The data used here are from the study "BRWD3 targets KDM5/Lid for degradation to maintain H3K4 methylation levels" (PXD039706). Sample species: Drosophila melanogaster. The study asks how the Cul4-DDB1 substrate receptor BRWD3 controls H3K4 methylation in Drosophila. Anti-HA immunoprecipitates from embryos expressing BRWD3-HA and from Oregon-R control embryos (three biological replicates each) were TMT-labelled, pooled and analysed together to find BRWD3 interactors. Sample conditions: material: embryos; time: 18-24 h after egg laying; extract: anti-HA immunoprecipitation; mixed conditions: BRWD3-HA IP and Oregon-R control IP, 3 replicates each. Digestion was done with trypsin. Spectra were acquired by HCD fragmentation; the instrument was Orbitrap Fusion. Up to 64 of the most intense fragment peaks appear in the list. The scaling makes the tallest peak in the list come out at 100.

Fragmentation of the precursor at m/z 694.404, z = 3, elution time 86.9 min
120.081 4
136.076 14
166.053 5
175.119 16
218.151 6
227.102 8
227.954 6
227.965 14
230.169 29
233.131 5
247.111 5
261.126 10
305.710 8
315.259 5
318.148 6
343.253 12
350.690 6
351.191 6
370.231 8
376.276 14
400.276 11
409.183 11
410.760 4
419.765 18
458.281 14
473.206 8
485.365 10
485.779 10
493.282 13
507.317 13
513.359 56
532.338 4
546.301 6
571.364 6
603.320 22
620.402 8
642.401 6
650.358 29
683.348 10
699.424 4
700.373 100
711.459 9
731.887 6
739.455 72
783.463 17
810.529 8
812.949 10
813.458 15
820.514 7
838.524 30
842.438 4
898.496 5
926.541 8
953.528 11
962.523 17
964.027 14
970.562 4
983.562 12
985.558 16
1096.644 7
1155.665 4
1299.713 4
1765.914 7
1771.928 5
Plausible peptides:
1) (tmt)-LGLPEVM(ox)LGLLPGGGGTVR, 99%
Modified residues: a TMT 6/10/11-plex tag on the N-terminus and oxidation on M7
Elemental formula: C90[13C]4H162N23[15N]O26S
Theoretical neutral mass: 2080.1917 Da
Explained intensity: 61%
Cleavages seen: 13 of 18
Organism: Drosophila melanogaster
Stretches of unproven order: P4-E5, G14-V18
Identified fragments: y1 (175.12); int. PE (227.10); intact tag (230.17); int. M(ox)L-CO (233.13); int. VM(ox) (247.11); int. M(ox)L (261.13); a1 (315.26); int. M(ox)LG (318.15); b1 (343.25); y8++ (350.69); b2 (400.28); int. PEVM(ox) (473.21); a3 (485.37); b3 (513.36); y6 (546.30); y7 (603.32); y8-NH3 (683.35); y8 (700.37); a5 (711.46); b5 (739.46); a6 (810.53); y9 (813.46); b6-H2O (820.51); b6 (838.52); y10 (926.54); y11 (983.56); b7 (985.56); y12 (1096.64); b9 (1155.67)